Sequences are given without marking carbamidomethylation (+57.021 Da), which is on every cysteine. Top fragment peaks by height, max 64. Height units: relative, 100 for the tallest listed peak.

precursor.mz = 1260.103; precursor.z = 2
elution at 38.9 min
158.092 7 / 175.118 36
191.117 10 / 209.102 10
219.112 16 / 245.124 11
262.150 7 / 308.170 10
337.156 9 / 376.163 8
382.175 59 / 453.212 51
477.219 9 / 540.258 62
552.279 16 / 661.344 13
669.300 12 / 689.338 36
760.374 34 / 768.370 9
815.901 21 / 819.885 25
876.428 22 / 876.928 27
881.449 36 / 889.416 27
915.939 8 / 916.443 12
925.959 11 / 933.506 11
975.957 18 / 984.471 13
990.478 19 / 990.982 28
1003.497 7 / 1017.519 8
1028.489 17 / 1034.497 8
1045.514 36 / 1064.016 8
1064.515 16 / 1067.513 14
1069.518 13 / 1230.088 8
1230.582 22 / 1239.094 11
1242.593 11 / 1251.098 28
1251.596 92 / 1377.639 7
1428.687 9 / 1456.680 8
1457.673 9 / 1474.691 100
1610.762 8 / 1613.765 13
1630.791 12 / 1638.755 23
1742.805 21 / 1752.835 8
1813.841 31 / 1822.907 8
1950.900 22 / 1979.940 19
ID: AFYAVHAERPFYGELVEFMSR (very strong, 99%)
Molecular formula: C118H167N29O31S | Calculated mass: 2518.2104 Da | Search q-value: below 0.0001 | Protein match: Nucleoside diphosphate kinase (ndk, A5F9Z6) | Position in protein: 49-69 | Neutral mass: 2518.191 Da
Ion assignments: 175.118 (y1+); 262.150 (y2+); 540.258 (y4+); 669.300 (y5+); 768.370 (y6+); 881.449 (y7+); 1067.513 (y9+); 1230.582 (y10+); 1377.639 (y11+); 1474.691 (y12+); 1630.791 (y13+); 815.901 (y13++); 915.939 (y15++); 984.471 (y16++); 1069.518 (y18++); 219.112 (b2+); 382.175 (b3+); 453.212 (b4+); 552.279 (b5+); 689.338 (b6+); 760.374 (b7+); 889.416 (b8+); 1045.514 (b9+); 1638.755 (b14+); 819.885 (b14++); 876.428 (b15++); 925.959 (b16++); 1979.940 (b17+); 990.478 (b17++); 1064.016 (b18++); 158.092 (y1-NH3+); 245.124 (y2-NH3+); 376.163 (y3-NH3+); 1456.680 (y12-H2O+); 1457.673 (y12-NH3+); 1613.765 (y13-NH3+); 1742.805 (y14-NH3+); 1813.841 (y15-NH3+); 1950.900 (y16-NH3+); 975.957 (y16-NH3++); 1028.489 (b9-NH3+); 191.117 (a2+); 661.344 (a6+); 1017.519 (a9+); 1610.762 (a14+); 1251.098 (precursor-H2O++); 1251.596 (precursor-NH3++); 209.102 (HA internal); 308.170 (AVH internal); 876.928 (b15++ M+1); 916.443 (y15++ M+1); 990.982 (b17++ M+1); 1064.515 (b18++ M+1)

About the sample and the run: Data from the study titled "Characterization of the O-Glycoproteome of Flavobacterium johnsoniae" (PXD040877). Organism: Flavobacterium johnsoniae UW101. The sample: strain: UW101; material: soluble fraction; extract: SDS-PAGE gel bands, trypsin digest. Proteins were digested with trypsin. Instrument of acquisition: Orbitrap Fusion Lumos.